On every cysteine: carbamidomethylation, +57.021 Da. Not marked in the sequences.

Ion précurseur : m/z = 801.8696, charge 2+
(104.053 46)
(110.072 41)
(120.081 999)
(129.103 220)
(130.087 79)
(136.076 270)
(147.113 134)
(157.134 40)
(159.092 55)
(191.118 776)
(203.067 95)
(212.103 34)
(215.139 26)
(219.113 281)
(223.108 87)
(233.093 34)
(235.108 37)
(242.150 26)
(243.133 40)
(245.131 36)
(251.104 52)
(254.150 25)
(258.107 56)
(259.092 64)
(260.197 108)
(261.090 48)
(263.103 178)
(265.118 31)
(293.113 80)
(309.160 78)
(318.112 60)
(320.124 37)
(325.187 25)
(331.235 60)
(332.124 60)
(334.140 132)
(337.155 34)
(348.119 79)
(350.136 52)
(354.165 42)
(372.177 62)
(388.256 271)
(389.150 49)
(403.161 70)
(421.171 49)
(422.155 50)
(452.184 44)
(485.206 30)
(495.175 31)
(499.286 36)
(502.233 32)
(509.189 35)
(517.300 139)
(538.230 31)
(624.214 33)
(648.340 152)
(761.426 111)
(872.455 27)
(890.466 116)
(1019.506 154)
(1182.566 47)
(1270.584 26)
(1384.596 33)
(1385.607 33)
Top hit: AFDSYEELMEGALK
Assignment confidence: 99%
Modified residues: none
Formula: C71H107N15O25S
Calculated monoisotopic mass: 1601.7283 Da
Precursor mass error: -2.3 ppm
Share of listed intensity explained: 89%
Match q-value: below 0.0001
Taxon: Neurospora crassa
Order taken from the database: A1-F2
Matched peaks:
imm M: 104.053
imm F: 120.081
y1-H2O: 129.103
y1-NH3: 130.087
imm Y: 136.076
y1: 147.113
a2: 191.118
int(DS): 203.067
int(EL-CO): 215.139
b2: 219.113
int(SY-CO): 223.108
int(SY-H2O): 233.093
int(FD-CO): 235.108
int(GAL): 242.150
int(EL): 243.133
int(LM): 245.131
int(SY): 251.104
int(EGA): 258.107
int(EE): 259.092
y2: 260.197
int(ME): 261.090
int(FD): 263.103
int(YE-CO): 265.118
int(YE): 293.113
int(MEG): 318.112
y3: 331.235
int(FDS-H2O): 332.124
b3: 334.140
int(FDS): 350.136
int(EEL-H2O): 354.165
int(EEL): 372.177
y4: 388.256
int(MEGA): 389.150
b4-H2O: 403.161
b4: 421.171
int(YEE): 422.155
int(DSYE): 495.175
y5-H2O: 499.286
int(SYEE): 509.189
y5: 517.300
y6: 648.340
y7: 761.426
y8-H2O: 872.455
y8: 890.466
y9: 1019.506
y10: 1182.566

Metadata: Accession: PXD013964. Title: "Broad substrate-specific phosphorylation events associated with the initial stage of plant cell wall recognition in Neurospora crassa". Organism: Neurospora crassa. Sample conditions: strain: FGSC 2489; genotype: wild type; medium: Vogel's salts, pre-grown on 2% sucrose; treatment: D-galacturonic acid + L-rhamnose; dose: 1 mM each; time: 2 minute. Proteolysis was carried out with trypsin. Note that the instrument was Q Exactive.